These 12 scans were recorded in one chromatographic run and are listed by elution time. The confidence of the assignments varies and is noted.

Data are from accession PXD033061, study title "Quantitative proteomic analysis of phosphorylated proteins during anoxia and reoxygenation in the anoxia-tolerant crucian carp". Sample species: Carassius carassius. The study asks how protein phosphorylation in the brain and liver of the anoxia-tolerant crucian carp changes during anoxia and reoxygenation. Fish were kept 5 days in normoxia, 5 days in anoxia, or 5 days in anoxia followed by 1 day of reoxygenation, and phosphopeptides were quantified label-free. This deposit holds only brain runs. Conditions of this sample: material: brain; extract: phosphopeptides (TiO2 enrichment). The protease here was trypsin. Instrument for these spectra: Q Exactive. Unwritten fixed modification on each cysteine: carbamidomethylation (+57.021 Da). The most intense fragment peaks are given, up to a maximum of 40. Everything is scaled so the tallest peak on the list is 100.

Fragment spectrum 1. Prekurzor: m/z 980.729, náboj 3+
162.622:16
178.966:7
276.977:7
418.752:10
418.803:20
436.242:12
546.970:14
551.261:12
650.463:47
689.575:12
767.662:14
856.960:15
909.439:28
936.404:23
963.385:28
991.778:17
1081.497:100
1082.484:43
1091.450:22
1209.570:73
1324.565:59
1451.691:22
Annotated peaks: y_4 = 436.242; y_5 +D = 551.261; y_9 = 909.439; y_11 +GD = 1081.497; y_13 +GA = 1209.570; y_14 +D = 1324.565; b_9 = 963.385; b_11 +GA = 1091.450
First choice: STDESKDAEGAEGT(+79.97)SADGAGDSGTLDSTTK
Estimated confidence: uncertain
Other candidates: STDESKDAEGAEGTS(+79.97)ADGAGDSGTLDSTTK (uncertain)

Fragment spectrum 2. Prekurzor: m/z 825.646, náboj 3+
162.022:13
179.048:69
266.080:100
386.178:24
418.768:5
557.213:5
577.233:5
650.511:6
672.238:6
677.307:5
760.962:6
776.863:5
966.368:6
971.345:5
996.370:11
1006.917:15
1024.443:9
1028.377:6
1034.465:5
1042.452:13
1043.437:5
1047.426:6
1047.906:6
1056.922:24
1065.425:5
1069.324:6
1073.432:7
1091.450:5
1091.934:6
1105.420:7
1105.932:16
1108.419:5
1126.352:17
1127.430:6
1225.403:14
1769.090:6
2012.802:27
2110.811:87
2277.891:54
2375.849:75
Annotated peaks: y_1 +C = 179.048; y_2 +S = 266.080; y_8 = 966.368; y_9 +V = 1065.425; b_5 = 557.213; b_6 +D = 672.238; b_9 +S(+79.97)TE = 1069.324; b_10 +G = 1126.352; b_11 +V = 1225.403; b_19 = 2110.811; b_20(2+) +V = 1105.420; y_9-18 = 1047.426; y_20-98(2+) = 1073.432; b_9-98 = 971.345; b_10-98 = 1028.377; b_11-98 = 1127.430; b_19-98 = 2012.802; b_19-98(2+) = 1006.917
First choice: ACTHSDS(+79.97)TEGVGQVSHTM(+15.99)EVSC
Estimated confidence: favoured
Other candidates: ACTHSDST(+79.97)EGVGQVSHTM(+15.99)EVSC (outside chance)

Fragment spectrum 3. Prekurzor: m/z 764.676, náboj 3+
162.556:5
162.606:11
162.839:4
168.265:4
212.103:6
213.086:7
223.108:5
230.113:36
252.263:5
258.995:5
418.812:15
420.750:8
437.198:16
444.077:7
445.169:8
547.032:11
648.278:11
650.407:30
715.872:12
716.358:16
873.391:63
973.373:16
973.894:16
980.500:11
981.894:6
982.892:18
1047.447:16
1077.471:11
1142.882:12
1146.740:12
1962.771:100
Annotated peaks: y_5 = 648.278; y_7 +PQ = 873.391; y_7(2+) = 437.198; y_9 +SS = 1047.447; b_8 = 1077.471
First choice: KRYS(+79.97)YLADPASSPQSPCER
Estimated confidence: outside chance
Other candidates: KRYSY(+79.97)LADPASSPQSPCER (outside chance); KRY(+79.97)SYLADPASSPQSPCER (outside chance)

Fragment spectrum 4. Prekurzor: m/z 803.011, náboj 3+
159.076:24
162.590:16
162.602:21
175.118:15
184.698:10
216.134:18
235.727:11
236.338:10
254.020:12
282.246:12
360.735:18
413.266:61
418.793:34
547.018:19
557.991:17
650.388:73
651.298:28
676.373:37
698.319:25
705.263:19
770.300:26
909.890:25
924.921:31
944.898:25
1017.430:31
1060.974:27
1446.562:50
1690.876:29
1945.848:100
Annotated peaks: y_1 +R = 175.118; y_6 = 676.373; y_13 = 1446.562; y_19 = 1945.848; b_2 +SA = 159.076
First choice: SAESSGAGVSKPSDGCSS(+79.97)PTFGVR
Estimated confidence: favoured
Other candidates: SAESSGAGVSKPSDGCS(+79.97)SPTFGVR (outside chance)

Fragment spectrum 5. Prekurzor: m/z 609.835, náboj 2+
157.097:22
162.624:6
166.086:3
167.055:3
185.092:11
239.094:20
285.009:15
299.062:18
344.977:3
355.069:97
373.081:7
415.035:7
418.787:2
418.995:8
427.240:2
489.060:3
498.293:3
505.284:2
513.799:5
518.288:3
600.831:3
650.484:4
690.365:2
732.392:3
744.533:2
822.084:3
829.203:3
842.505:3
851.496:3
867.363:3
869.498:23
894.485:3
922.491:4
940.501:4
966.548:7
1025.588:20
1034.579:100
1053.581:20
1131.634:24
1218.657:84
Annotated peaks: y_1 +F = 166.086; y_8 = 1034.579; y_9 +P = 1131.634; b_2 +SP = 185.092; b_8 = 940.501; b_9 +I = 1053.581; b_8-18 = 922.491; b_9-18(2+) = 518.288; a_2 = 157.097; a_9 = 1025.588; prec-18(2+) = 600.831; prec = 1218.657
First choice: SPPKRWSTIF
Estimated confidence: probable

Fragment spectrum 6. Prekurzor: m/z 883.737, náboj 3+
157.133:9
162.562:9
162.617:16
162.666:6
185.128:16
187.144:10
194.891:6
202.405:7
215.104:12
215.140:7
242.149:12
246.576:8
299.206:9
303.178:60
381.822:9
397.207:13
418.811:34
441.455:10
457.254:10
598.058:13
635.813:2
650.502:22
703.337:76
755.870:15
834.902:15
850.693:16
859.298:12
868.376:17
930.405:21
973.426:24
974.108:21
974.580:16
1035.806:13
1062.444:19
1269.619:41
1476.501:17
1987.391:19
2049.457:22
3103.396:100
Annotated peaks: y_2 +QR = 303.178; y_6 = 703.337; y_11 = 1269.619; y_15(2+) = 868.376; b_2 +AL = 185.128; y_17-17(2+) = 973.426; a_2 = 157.133
First choice: ALIQTCLNSPDS(+79.97)PPRTDPSTDQR
Estimated confidence: outside chance
Other candidates: ALIQTCLNS(+79.97)PDSPPRTDPSTDQR (outside chance)

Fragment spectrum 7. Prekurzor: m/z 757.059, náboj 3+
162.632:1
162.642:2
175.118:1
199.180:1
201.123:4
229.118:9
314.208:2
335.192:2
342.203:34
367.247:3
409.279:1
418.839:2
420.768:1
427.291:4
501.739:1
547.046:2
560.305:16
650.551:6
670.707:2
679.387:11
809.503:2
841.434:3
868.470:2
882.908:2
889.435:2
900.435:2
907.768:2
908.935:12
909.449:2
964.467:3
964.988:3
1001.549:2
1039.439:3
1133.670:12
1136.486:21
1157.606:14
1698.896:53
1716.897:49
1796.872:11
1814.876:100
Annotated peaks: y_3 +TSK = 335.192; y_6 +PGA = 560.305; y_11 = 1039.439; y_12 +P = 1136.486; y_18 = 1814.876; b_2 +LD = 229.118; b_3 +L = 342.203; b_10 = 1133.670; y_18-98 = 1716.897; y_18-18 = 1796.872; a_2 = 201.123; a_3 = 314.208; int(PLR) = 367.247; int(PLRPTN) = 679.387
First choice: LDLIPLRPTNPPGASS(+79.97)PGATSK
Estimated confidence: uncertain
Other candidates: LDLLPLRPTNPPGAS(+79.97)SPGATSK (outside chance); LDLIPLRPTNPPGAS(+79.97)SPGATSK (outside chance)

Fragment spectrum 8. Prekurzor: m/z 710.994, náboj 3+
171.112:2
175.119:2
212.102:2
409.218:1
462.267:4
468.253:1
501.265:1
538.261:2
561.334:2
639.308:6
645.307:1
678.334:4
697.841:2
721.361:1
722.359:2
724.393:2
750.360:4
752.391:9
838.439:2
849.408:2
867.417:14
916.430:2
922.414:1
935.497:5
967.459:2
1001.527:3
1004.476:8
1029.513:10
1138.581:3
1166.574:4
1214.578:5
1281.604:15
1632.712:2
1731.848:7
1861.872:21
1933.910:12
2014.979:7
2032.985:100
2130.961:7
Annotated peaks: y_1 +R = 175.119; y_3 +FS = 409.218; y_4 +E = 538.261; y_5 +T = 639.308; y_6 +L = 752.391; y_7 +D = 867.417; y_8 +H = 1004.476; b_2 +VA = 171.112; b_6 = 750.360; y_7-18 = 849.408; y_14-98 = 1731.848; y_16-98 = 1933.910; y_16-98(2+) = 967.459; b_8-98 = 916.430; b_9-98 = 1029.513; b_10-98 = 1166.574; b_11-98 = 1281.604; b_12-98(2+) = 697.841; a_6 = 722.359; prec-98(3+) = 678.334; prec = 2130.961
First choice: VAMYREPS(+79.97)LHDLTEFSR
Estimated confidence: secure

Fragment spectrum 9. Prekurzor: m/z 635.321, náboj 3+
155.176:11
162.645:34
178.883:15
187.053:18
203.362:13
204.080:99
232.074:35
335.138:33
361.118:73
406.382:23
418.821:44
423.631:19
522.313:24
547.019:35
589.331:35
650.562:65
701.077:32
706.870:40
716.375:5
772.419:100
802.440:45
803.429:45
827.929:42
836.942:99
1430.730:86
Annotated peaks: y_5 = 589.331; y_7 +NV = 802.440; y_9(2+) +LK = 522.313; y_12 +EEE = 1430.730; y_13(2+) +L = 772.419; y_14(2+) +E = 836.942; b_2 +CA = 232.074; b_3 +E = 361.118; y_12-18(2+) = 706.870; y_14-18(2+) = 827.929; a_2 = 204.080
First choice: CAELEEELKNVTNNLK
Estimated confidence: probable

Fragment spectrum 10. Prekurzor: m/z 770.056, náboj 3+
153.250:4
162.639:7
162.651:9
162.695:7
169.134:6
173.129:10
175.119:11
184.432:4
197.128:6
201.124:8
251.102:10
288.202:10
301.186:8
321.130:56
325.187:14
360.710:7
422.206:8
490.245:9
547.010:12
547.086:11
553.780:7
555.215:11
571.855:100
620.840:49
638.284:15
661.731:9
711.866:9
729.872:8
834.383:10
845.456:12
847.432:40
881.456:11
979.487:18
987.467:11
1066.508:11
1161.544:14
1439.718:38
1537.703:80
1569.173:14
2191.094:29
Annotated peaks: y_3 +PGK = 301.186; y_5 +SS(+79.97) = 555.215; y_9 = 979.487; y_9(2+) = 490.245; y_10 +S = 1066.508; b_2 +TV = 201.124; b_8 = 847.432; a_2 = 173.129
First choice: TVVQGAQYPVQASPTLLSS(+79.97)PGK
Estimated confidence: uncertain
Other candidates: TVVQGAQYPVQASPTLLS(+79.97)SPGK (uncertain)

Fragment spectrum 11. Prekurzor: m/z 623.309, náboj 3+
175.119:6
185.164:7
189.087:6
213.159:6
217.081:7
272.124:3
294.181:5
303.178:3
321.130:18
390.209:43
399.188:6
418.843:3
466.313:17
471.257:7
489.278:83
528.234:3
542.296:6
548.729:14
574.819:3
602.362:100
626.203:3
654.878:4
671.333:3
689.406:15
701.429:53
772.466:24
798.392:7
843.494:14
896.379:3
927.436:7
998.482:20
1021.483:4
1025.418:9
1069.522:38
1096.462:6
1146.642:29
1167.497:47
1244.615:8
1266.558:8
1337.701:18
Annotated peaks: y_1 +R = 175.119; y_2 +Q = 303.178; y_3 +S = 390.209; y_4 +V = 489.278; y_5 +L = 602.362; y_6 +V = 701.429; y_7 +A = 772.466; y_8 +A = 843.494; b_2 +SE = 217.081; b_5 +S(+79.97)IE = 626.203; b_8 +KAA = 896.379; b_9 +E = 1025.418; b_10 +A = 1096.462; b_10(2+) = 548.729; b_11 +A = 1167.497; b_12 +V = 1266.558; b_4-98 = 399.188; b_5-98 = 528.234; b_8-98 = 798.392; b_9-98 = 927.436; b_10-98 = 998.482; b_11-98 = 1069.522; a_2 = 189.087; int(VL-28) = 185.164; int(VL) = 213.159; int(AAE) = 272.124
First choice: SES(+79.97)IEKAAEAAVLVSQR
Estimated confidence: probable
Other candidates: S(+79.97)ESIEKAAEAAVLVSQR (outside chance)

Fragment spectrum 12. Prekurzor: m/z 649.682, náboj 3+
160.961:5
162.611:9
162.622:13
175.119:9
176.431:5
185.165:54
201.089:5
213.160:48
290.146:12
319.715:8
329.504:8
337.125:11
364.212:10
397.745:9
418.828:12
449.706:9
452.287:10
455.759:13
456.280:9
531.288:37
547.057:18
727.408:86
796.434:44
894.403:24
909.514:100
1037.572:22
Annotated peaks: y_1 +R = 175.119; y_2 +D = 290.146; y_4 +QI = 531.288; y_6 +PV = 727.408; y_6(2+) = 364.212; y_7 +S(+79.97) = 894.403; b_2 +VL = 213.160; y_7-98 = 796.434; y_8-98 = 909.514; y_9-98 = 1037.572; a_2 = 185.165
First choice: VLISVATQQIS(+79.97)PVQIDR
Estimated confidence: secure